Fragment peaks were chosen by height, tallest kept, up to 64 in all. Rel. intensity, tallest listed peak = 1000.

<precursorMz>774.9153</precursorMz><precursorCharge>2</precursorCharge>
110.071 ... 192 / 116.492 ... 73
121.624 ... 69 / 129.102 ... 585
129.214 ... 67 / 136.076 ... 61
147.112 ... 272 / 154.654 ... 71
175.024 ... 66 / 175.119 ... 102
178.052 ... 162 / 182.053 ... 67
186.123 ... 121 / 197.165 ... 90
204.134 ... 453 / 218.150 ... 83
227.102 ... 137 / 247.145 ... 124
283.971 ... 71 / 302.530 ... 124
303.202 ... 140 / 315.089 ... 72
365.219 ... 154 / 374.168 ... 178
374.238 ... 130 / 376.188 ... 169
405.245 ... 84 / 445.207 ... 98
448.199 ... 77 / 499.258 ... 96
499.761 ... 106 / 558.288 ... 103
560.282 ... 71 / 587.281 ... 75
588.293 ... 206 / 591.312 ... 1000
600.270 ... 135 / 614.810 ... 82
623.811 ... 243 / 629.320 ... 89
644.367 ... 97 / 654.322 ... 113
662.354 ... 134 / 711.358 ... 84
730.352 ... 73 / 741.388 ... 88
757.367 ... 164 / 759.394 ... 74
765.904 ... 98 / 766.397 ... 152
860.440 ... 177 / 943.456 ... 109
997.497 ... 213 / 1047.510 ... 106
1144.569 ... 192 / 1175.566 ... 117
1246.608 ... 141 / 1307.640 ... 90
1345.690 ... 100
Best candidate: KLYFHTDAAQAVGK (confidence 99%)
Modifications: none
Chemical formula: C71H109N19O20
Share of listed intensity explained: 53%
Bond coverage: 11 of 13
Organism: Rattus norvegicus
Observed mass: 1547.816 Da
Order taken from the database: K1-L2
Peak annotations: y(1) = 147.112 | y(2) = 204.134 | y(3) = 303.202 | y(4) = 374.238 | y(7) = 644.367 | y(8) = 759.394 | y(9) = 860.440 | y(10) = 997.497 | y(10)(2+) = 499.258 | y(11) = 1144.569 | y(12) = 1307.640 | y(12)(2+) = 654.322 | b(3) = 405.245 | b(9) = 1047.510 | b(10) = 1175.566 | b(10)(2+) = 588.293 | b(11) = 1246.608 | b(11)(2+) = 623.811 | b(12) = 1345.690 | y(1)-H2O = 129.102 | y(2)-H2O = 186.123 | y(8)-H2O = 741.388 | b(11)-H2O(2+) = 614.810 | prec-H2O(2+) = 765.904 | prec-NH3(2+) = 766.397 | int. YFH = 448.199 | immonium H = 110.071 | immonium Y = 136.076 | y(10)(2+) 13C = 499.761

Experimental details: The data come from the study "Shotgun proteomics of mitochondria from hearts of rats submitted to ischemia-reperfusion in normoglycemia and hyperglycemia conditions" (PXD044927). The sample originates from Rattus norvegicus. Conditions of this sample: material: cardiac mitochondria; treatment: ex vivo ischemia-reperfusion; medium: hyperglycemic Krebs-Henseleit buffer. The peptides come from proteins digested with trypsin. Instrument for these spectra: Q Exactive HF.